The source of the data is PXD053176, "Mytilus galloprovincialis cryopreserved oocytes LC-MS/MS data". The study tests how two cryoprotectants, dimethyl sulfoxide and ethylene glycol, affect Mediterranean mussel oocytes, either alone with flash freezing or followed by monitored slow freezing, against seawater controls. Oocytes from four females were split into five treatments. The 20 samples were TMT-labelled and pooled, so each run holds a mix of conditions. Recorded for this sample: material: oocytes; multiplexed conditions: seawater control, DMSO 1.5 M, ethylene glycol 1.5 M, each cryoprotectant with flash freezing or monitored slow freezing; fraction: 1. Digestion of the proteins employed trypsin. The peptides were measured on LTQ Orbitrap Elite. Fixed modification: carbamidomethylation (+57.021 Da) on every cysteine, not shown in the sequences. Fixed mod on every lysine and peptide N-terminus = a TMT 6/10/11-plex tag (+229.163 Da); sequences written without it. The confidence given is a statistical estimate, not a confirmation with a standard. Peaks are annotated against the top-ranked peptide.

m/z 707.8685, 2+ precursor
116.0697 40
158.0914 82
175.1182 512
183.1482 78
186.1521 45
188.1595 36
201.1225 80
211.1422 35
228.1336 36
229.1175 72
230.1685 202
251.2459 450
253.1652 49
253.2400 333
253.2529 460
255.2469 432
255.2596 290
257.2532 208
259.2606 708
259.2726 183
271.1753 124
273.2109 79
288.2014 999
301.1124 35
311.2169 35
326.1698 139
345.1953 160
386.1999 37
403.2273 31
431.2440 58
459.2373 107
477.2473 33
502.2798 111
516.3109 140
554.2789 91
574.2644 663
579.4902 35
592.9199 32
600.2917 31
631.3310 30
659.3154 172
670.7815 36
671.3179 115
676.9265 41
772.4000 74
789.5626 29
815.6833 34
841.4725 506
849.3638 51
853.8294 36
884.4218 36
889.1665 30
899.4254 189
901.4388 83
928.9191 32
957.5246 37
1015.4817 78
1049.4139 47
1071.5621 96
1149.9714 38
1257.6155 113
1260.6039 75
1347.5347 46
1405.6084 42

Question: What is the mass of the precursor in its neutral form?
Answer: That works out to 1413.722 Da: (m/z − 1.00728) × 2.

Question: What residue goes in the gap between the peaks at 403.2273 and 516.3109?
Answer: The residue mass of leucine or isoleucine (L/I) is 113.0841, which matches the gap of 113.0836.

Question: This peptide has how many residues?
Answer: It has 10 residues.

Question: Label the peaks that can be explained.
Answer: {"y1-NH3": 158.0914, "y1": 175.1182, "internal PI-CO": 183.1482, "internal ID-CO": 201.1225, "internal PI": 211.1422, "internal ID": 229.1175, "tag ion": 230.1685, "y2-NH3": 271.1753, "y2": 288.2014, "internal DPI": 326.1698, "b1": 345.1953, "y3-NH3": 386.1999, "y3": 403.2273, "a2": 431.2440, "b2": 459.2373, "y4": 516.3109, "internal PIDLD": 554.2789, "b3": 574.2644, "y5": 631.3310, "b4": 671.3179, "y7": 841.4725, "b6": 899.4254}

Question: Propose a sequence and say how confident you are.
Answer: DNDPIDLDLR
Conf.: high, 99%

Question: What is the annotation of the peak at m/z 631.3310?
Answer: The ion observed at m/z 631.3310 is y5. It represents the last 5 residues (DLDLR), charge 1+.